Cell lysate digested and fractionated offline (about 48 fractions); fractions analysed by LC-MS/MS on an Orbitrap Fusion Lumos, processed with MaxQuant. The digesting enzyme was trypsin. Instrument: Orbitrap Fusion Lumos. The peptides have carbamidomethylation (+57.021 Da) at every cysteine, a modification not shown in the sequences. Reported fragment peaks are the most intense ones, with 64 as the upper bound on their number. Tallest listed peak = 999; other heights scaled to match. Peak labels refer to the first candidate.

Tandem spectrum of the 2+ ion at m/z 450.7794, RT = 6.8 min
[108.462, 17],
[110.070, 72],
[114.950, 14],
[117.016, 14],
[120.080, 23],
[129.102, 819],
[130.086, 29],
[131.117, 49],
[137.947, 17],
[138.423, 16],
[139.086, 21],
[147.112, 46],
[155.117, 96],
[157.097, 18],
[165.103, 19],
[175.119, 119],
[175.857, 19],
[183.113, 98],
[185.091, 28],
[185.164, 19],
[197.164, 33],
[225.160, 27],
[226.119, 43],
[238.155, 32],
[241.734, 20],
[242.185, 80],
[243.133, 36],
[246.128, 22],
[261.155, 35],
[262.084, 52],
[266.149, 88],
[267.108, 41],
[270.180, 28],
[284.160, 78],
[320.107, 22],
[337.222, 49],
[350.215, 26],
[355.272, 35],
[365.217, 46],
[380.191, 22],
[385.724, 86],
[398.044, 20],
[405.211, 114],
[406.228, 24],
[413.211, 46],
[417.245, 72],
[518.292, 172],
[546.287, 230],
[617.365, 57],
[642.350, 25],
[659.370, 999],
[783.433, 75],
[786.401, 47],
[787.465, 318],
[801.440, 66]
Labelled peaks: y1 175.119; y3 417.245; y4 546.287; y5 659.370; y6 787.465; b2 242.185; b3 355.272; y5-NH3 642.350; y6-NH3^2+ 385.724; b2-NH3 225.160; int LE 243.133
Sequence: LKLELER
How sure: 50%
Other candidates: KILELER (prob. 5%); KILEIER (prob. 5%); KLLELER (prob. 5%); other (prob. 35%)
Neutral mass: 899.544 Da